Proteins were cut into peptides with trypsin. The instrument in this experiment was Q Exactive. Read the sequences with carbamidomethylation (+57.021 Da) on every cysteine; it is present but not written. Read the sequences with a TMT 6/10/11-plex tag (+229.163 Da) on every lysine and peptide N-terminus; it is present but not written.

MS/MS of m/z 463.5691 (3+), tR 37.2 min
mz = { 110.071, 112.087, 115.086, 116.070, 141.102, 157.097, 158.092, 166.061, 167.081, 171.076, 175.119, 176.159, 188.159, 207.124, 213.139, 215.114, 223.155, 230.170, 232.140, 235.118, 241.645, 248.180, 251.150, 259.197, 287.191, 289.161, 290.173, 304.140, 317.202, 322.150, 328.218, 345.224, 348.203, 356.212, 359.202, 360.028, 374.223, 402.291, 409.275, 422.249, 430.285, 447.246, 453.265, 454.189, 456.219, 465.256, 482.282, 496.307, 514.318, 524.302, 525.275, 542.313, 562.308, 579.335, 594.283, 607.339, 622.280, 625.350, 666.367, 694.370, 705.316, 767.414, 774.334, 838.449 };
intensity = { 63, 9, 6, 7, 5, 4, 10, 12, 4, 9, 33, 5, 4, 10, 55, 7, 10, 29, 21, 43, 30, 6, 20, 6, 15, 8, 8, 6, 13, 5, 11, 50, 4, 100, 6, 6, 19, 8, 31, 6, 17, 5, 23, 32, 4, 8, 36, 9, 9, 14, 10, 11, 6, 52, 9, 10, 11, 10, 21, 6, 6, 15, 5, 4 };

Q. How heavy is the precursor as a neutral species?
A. Neutral mass = 3 × (m/z − 1.00728) = 1387.685 Da.

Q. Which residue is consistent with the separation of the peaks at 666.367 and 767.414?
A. The match is threonine (T): gap 101.047, residue mass 101.048.

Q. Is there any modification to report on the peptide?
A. Yes, specifically phosphorylation on S2.

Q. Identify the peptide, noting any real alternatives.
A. GS(+79.97)PATSPHLGR
Confidence in the match: very high

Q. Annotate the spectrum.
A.
- 110.071: immonium H
- 112.087: immonium R-NH3
- 158.092: y1-NH3
- 175.119: y1
- 207.124: int. PH-CO
- 215.114: y2-NH3
- 223.155: int. HL-CO
- 230.170: whole tag
- 232.140: y2
- 235.118: int. PH
- 241.645: y4 2+
- 251.150: int. HL
- 259.197: a1
- 287.191: b1
- 290.173: y5 2+
- 304.140: int. SPH-H2O
- 322.150: int. SPH
- 345.224: y3
- 348.203: int. PHL
- 356.212: b2-H3PO4
- 453.265: b3-H3PO4
- 454.189: b2
- 465.256: y4-NH3
- 482.282: y4
- 524.302: b4-H3PO4
- 562.308: y5-NH3
- 579.335: y5
- 594.283: a4
- 622.280: b4
- 625.350: b5-H3PO4
- 666.367: y6
- 705.316: b5-H2O
- 767.414: y7
- 838.449: y8

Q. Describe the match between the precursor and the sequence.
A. Computed m/z 463.5677, giving +3.1 ppm error.